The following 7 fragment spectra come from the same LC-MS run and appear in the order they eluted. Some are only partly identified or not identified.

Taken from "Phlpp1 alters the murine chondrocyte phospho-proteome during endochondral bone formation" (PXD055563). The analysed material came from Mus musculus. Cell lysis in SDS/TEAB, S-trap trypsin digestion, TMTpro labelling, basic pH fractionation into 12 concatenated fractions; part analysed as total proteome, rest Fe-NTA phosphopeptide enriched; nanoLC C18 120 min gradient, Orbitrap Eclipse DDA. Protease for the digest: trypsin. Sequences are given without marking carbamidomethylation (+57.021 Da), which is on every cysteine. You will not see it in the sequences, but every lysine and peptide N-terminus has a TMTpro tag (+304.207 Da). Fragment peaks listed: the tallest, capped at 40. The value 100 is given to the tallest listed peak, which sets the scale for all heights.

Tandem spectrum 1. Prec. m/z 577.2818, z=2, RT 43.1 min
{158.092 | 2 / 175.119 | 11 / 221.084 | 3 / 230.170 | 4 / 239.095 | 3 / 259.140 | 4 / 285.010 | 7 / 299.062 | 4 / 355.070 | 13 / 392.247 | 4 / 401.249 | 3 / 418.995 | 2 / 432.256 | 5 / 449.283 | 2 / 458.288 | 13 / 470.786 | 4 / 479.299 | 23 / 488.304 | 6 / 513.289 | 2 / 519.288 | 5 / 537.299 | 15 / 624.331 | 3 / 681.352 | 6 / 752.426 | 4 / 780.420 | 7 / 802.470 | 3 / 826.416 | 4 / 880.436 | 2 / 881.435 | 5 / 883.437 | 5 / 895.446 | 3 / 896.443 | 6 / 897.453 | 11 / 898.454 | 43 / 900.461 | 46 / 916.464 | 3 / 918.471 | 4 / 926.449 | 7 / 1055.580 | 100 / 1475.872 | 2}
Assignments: 175.119 = y1 | 432.256 = y4 | 519.288 = y5 | 158.092 = y1-NH3 | 259.140 = y2-NH3 | 537.299 = b2-H3PO4 | 624.331 = b3-H3PO4 | 681.352 = b4-H3PO4 | 780.420 = b5-H3PO4
Rank 1: S[+79.9663]YSGVTR (confidence 0.65); else SYS[+79.9663]GVTR (confidence 0.20); else none of these (confidence 0.15)

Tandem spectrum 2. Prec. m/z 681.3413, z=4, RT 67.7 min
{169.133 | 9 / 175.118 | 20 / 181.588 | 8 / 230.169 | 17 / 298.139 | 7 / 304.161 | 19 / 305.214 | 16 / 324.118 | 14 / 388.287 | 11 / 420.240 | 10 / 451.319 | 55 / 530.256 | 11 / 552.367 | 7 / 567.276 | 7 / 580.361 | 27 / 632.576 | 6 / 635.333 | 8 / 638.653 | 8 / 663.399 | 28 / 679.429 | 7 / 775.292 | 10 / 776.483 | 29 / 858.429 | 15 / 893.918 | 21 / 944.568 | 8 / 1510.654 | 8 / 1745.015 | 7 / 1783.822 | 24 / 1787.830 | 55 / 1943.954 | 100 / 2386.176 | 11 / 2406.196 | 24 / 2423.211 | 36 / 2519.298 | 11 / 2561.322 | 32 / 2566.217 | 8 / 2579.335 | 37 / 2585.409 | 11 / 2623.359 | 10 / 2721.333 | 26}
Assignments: -
Rank 1: unassigned

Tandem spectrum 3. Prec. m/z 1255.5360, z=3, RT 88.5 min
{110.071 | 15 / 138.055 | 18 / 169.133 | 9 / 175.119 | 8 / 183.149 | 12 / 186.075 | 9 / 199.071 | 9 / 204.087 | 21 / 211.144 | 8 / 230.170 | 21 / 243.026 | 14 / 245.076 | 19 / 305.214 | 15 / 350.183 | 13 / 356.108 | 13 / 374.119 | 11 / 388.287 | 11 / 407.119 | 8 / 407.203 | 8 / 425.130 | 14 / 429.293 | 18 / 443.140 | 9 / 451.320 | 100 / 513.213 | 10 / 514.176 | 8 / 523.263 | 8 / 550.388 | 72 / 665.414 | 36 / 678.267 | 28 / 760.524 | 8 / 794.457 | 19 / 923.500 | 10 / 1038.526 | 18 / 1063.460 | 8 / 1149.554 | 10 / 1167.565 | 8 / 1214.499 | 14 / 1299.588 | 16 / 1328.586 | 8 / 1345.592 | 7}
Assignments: -
Rank 1: unknown

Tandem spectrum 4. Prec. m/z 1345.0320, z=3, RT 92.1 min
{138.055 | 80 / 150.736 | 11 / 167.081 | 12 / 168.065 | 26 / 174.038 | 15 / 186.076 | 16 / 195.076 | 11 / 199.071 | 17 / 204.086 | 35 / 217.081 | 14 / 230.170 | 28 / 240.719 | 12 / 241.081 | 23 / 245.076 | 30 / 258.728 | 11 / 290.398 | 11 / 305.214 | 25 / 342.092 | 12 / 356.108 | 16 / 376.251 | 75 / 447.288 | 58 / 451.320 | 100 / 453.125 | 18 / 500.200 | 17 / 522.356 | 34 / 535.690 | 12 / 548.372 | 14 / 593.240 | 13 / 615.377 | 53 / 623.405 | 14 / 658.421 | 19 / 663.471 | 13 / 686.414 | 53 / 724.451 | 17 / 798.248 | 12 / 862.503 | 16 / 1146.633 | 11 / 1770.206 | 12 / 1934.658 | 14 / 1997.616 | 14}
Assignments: -
Rank 1: no confident match

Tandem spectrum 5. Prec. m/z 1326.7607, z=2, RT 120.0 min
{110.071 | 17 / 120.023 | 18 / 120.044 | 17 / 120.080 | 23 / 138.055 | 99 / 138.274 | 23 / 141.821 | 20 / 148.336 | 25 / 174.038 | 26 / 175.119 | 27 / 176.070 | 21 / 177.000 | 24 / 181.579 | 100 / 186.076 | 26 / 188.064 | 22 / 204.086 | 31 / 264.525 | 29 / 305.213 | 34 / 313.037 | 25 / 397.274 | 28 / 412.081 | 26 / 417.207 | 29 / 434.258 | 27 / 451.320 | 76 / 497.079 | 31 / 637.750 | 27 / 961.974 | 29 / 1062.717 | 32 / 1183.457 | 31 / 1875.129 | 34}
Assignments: -
Rank 1: no reliable match

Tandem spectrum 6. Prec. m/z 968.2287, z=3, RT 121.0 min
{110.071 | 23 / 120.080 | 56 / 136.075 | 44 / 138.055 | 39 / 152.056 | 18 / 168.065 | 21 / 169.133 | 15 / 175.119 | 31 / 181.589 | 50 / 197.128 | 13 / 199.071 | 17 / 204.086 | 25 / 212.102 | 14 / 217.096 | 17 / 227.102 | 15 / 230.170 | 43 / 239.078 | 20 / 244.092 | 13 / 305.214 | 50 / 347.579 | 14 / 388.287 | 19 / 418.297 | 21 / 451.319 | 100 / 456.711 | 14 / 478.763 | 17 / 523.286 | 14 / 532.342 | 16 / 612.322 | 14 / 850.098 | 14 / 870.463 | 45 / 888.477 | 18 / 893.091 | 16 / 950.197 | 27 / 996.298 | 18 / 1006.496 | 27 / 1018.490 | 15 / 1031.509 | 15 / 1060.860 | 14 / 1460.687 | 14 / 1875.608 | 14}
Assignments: -
Rank 1: no peptide assigned

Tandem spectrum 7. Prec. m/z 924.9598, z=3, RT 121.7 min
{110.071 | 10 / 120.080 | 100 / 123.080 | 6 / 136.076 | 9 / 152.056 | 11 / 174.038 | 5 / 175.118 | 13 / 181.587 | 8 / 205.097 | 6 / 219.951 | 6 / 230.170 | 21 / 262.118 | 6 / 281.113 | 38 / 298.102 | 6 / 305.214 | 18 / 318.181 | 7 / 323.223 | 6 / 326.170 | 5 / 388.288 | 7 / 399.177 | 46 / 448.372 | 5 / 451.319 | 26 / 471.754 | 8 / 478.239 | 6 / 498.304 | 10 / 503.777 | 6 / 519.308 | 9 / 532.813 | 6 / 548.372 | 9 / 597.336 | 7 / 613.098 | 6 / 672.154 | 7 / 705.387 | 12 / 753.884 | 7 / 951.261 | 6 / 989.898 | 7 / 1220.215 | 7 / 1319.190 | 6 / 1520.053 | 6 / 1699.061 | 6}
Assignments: -
Rank 1: no peptide assigned